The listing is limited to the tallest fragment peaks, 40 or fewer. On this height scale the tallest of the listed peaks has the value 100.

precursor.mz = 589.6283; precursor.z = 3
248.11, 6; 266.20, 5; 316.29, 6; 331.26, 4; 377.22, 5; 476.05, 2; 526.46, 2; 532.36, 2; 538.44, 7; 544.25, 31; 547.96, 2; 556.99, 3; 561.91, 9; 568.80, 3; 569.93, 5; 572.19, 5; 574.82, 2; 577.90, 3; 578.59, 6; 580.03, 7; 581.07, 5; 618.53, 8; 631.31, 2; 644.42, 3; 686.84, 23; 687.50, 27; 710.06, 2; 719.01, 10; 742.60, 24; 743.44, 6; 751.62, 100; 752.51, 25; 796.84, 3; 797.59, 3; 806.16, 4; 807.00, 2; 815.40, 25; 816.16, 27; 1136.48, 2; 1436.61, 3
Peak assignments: 248.11 (b2-H2O); 266.20 (b2); 316.29 (y5²⁺); 331.26 (y2); 377.22 (b3-H2O); 476.05 (b8²⁺); 526.46 (y9²⁺); 532.36 (b4); 544.25 (y14³⁺); 561.91 (y10²⁺); 568.80 (b10²⁺); 618.53 (y11²⁺); 631.31 (y5); 686.84 (y12²⁺); 710.06 (b13-H2O²⁺); 719.01 (b13²⁺); 742.60 (y13-H2O²⁺); 751.62 (y13²⁺); 796.84 (b14²⁺); 815.40 (y14²⁺); 1136.48 (b10); 1436.61 (b13)
Match: HKEHIAAYGEGNERR
Probability: 99%
Other contenders: none in contention
Elemental formula: C74H115N27O24; Monoisotopic mass: 1765.8608 Da; Mass error: +1.3 ppm; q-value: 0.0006; Precursor neutral mass: 1765.863 Da; Stretches of unproven order: A7-Y8, G9-E10, G11-E13

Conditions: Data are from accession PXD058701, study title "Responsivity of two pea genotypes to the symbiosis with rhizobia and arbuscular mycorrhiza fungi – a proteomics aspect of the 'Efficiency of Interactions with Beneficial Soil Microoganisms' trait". Species: Lathyrus oleraceus. Sample details: strain: k-3358 (low responsive); material: root; treatment: Rhizobium leguminosarum bv. viciae RCAM 1026 + arbuscular mycorrhizal fungi; time: 4 weeks growth; medium: non-sterile soil. The digesting enzyme was trypsin. Peptides were fragmented with CID and the spectra were recorded on LTQ Orbitrap. Fragment masses are of low resolution, good to about 0.5 m/z.